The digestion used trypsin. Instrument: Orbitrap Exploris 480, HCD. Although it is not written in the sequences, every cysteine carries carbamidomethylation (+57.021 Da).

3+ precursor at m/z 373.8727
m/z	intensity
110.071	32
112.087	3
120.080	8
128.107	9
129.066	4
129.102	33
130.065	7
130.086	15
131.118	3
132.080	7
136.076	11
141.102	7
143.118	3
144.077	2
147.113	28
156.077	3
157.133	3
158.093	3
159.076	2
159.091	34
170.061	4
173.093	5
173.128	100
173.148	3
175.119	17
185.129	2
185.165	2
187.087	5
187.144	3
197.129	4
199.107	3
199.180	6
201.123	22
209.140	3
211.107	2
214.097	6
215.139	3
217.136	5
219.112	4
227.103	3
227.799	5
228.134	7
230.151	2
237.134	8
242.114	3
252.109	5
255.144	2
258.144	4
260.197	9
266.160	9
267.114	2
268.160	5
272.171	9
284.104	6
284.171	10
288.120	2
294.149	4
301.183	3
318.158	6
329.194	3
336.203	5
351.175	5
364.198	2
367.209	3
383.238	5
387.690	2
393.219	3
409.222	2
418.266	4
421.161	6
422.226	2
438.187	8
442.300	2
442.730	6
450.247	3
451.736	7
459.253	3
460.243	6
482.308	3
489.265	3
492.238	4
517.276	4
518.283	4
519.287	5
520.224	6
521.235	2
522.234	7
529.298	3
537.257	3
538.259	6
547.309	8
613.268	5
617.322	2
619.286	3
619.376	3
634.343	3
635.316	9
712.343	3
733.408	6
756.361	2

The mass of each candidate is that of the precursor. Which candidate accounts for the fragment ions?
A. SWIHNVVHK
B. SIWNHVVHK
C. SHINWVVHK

B
Number of matched b and y ions: 6 for A, 8 for B and 4 for C.

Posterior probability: 99%
Annotation:
| m/z | ion |
|---|---|
| 173.13 | a(2) |
| 159.09 | W immonium |
| 129.10 | y(1)-H2O |
| 110.07 | H immonium |
| 147.11 | y(1) |
| 201.12 | b(2) |
| 130.09 | y(1)-NH3 |
| 284.17 | y(2) |
| 266.16 | y(2)-H2O |
| 438.19 | WNH internal |
| 451.74 | y(7)-NH3(2+) |
| 460.24 | y(7)(2+) |
| 733.41 | y(6) |
| 383.24 | y(3) |
| 336.20 | HVV internal |
| 351.18 | NHV internal |
| 482.31 | y(4) |
| 367.21 | y(6)(2+) |
| 450.25 | NHVV internal |
| 537.26 | WNHV internal |